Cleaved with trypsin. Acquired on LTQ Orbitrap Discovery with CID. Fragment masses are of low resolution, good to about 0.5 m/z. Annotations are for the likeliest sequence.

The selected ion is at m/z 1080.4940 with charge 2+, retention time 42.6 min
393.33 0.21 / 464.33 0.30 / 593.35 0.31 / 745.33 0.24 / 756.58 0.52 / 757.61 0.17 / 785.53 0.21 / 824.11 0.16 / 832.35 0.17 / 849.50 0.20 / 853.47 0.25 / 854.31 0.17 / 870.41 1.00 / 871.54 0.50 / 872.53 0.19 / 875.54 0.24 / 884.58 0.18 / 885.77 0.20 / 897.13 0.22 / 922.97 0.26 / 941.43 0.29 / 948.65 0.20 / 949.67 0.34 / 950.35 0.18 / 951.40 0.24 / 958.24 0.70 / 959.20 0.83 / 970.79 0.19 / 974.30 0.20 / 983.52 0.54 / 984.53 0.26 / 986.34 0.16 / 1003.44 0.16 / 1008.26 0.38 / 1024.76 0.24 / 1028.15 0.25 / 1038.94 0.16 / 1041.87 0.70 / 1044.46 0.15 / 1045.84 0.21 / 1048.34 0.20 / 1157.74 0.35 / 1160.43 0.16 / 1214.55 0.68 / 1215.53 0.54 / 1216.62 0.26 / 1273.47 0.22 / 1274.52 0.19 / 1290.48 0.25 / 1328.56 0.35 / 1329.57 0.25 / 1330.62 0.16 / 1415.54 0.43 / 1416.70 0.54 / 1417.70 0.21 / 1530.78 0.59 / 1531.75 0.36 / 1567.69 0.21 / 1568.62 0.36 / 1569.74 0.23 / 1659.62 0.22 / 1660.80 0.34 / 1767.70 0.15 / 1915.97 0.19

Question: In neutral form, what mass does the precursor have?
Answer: Computed: 2158.973 Da. Method: (m/z − 1.00728) × 2.

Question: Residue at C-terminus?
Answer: Lysine, i.e. K.

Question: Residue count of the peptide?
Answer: 19 amino acid residues.

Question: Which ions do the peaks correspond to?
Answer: y3 = 393.33 | y4 = 464.33 | y5 = 593.35 | b7 = 745.33 | y6 = 756.58 | y6 M+1 = 757.61 | b8 = 832.35 | y7-NH3 = 853.47 | y7-NH3 M+1 = 854.31 | y7 = 870.41 | y7 M+1 = 871.54 | y16++ = 922.97 | y8 = 983.52 | y8 M+1 = 984.53 | b10-NH3 = 986.34 | b10 = 1003.44 | y9 = 1157.74 | b11-NH3 = 1160.43 | y10 = 1214.55 | y10 M+1 = 1215.53 | b12-NH3 = 1273.47 | b12-NH3 M+1 = 1274.52 | b12 = 1290.48 | y11 = 1328.56 | y11 M+1 = 1329.57 | y12 = 1415.54 | y13 = 1530.78 | y13 M+1 = 1531.75 | b14 = 1567.69 | y14 = 1659.62 | b16 = 1767.70 | y17 = 1915.97

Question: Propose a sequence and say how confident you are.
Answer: LMAGQEDSNGC[Propionamide]INYEAFVK (90%)

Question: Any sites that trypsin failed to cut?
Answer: It has none.

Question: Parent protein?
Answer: Myosin light chain 3 (Myl3, P09542), residues 181 to 199.